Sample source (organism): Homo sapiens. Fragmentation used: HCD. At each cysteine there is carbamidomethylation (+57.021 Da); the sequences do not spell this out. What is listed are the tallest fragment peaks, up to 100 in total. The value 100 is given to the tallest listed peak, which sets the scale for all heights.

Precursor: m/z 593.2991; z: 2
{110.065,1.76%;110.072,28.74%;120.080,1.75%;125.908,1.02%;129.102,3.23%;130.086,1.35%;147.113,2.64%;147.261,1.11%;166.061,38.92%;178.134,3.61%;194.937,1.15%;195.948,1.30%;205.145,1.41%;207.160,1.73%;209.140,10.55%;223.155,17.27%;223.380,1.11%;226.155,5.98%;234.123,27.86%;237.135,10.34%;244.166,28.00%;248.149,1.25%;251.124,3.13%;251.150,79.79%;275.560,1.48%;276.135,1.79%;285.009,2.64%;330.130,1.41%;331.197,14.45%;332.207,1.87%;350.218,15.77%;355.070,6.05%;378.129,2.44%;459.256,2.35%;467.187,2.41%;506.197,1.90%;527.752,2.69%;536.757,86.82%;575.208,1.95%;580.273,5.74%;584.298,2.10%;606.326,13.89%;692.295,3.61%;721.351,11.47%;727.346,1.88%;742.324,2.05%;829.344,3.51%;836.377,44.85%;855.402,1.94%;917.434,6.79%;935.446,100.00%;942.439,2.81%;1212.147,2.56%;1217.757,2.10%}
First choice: IHVDDFQSPK
Estimated confidence: 99%
Mods: none; Theoretical neutral mass: 1184.5826 Da; Explained intensity: 82%; Bond coverage: 9 of 9; Stretches of unproven order: none
Peak identities: 147.11: y1; 244.17: y2; 331.20: y3; 459.26: y4; 606.33: y5; 721.35: y6; 836.38: y7; 935.45: y8; 536.76: y9++; 251.15: b2; 350.22: b3; 580.27: b5; 727.35: b6; 855.40: b7; 942.44: b8; 129.10: y1-H2O; 130.09: y1-NH3; 226.16: y2-H2O; 917.43: y8-H2O; 527.75: y9-H2O++; 332.21: b3-H2O; 223.16: a2; 584.30: precursor-H2O++; 209.14: int(HV-CO); 237.14: int(HV); 276.14: int(FQ); 330.13: int(VDD); 378.13: int(DDF); 467.19: int(HVDD); 110.07: imm H; 120.08: imm F